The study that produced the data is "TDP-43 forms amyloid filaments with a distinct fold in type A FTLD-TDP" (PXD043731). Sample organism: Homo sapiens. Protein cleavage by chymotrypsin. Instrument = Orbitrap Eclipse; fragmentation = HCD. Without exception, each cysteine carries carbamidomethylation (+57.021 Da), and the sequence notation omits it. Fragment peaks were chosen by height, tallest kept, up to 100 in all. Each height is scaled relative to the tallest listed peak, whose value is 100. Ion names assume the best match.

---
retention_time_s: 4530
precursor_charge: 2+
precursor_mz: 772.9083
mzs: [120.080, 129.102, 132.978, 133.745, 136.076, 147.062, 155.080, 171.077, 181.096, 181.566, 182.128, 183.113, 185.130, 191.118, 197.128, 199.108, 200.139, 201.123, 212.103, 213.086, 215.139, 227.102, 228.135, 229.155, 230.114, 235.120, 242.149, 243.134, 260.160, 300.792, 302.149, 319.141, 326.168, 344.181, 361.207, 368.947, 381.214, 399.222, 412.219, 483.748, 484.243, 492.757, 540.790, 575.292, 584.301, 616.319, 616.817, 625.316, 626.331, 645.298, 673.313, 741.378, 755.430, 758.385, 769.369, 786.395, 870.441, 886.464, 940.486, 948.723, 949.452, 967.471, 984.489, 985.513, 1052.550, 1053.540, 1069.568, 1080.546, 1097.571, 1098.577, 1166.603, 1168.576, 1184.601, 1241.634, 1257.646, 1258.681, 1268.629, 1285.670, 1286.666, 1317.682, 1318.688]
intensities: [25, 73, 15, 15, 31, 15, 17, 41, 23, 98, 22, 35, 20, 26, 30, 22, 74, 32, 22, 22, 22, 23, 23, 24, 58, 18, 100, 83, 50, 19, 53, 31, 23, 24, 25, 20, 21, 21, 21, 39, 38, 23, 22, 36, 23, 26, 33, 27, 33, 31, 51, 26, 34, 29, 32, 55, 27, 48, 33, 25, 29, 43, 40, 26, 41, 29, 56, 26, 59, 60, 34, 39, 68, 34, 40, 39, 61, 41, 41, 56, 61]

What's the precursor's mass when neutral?
1543.802 Da, which is the difference m/z − 1.00728 multiplied by 2.

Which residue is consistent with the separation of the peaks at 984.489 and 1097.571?
Observed 113.082, residue mass 113.084, matched to leucine or isoleucine (L/I).

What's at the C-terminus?
Leucine or isoleucine, i.e. L/I.

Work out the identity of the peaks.
y2 +QL = 260.160; y3 +T = 361.207; y11 = 1317.682; b2 +QV = 228.135; b5 +CER = 673.313; b6 +I = 786.395; b8 +PT = 984.489; b8++ = 492.757; b9 +I = 1097.571; b10 +S = 1184.601; b11 +T = 1285.670; y2-H2O = 242.149; y2-NH3 = 243.134; y3-NH3 = 344.181; b6-NH3 = 769.369; b8-NH3 = 967.471; b8-H2O++ = 483.748; b8-NH3++ = 484.243; b9-NH3 = 1080.546; b10-H2O = 1166.603; b10-NH3++ = 584.301; b11-NH3 = 1268.629; a2 = 200.139; int PTIS = 399.222; b9 M+1 = 1098.577; b11 M+1 = 1286.666; y11 M+1 = 1318.688

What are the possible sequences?
QVCERIPTISTQL (confidence 99%)

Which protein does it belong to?
Vinculin (VCL, P18206), residues 1051 to 1063.

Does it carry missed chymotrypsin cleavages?
No site was missed.